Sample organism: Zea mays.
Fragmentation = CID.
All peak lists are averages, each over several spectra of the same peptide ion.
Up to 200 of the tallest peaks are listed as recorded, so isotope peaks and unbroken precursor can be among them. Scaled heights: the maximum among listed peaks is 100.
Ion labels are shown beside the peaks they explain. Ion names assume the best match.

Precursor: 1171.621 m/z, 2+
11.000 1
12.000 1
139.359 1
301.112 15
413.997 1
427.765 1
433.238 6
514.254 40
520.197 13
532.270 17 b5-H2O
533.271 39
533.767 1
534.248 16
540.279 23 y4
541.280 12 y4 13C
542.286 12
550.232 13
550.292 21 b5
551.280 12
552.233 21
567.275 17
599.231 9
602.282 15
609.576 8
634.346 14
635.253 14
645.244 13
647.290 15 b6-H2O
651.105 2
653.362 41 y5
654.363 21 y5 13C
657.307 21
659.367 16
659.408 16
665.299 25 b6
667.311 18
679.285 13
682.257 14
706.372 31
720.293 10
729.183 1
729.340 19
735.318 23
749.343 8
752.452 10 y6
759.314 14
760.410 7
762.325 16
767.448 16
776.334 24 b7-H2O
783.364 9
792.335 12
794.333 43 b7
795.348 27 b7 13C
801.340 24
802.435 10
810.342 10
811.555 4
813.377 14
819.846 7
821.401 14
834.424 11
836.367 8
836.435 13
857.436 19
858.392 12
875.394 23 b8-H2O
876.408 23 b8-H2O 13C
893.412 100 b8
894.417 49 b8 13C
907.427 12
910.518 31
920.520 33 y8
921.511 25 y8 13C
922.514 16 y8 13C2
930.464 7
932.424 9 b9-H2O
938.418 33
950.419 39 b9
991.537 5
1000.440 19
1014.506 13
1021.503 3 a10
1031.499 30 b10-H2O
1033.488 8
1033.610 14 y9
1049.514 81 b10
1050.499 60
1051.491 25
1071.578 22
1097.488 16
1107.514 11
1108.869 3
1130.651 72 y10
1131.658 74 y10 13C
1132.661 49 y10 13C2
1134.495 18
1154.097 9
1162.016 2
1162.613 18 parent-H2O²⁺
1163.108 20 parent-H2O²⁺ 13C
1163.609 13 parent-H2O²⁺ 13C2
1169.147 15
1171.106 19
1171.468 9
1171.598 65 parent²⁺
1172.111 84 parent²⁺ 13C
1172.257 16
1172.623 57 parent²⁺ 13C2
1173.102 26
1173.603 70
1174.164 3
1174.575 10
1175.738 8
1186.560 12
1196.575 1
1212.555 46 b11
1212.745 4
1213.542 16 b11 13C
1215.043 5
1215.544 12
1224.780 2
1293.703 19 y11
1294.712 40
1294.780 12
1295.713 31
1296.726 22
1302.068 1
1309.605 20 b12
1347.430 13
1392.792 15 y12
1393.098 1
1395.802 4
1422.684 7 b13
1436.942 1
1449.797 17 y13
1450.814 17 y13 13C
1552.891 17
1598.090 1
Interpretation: LTTSFDEVGVYPIPAVLYMVK [high]
PTMs: none; Monoisotopic mass: 2341.2280 Da; Intensity explained: 50%; Bonds covered: 12 of 20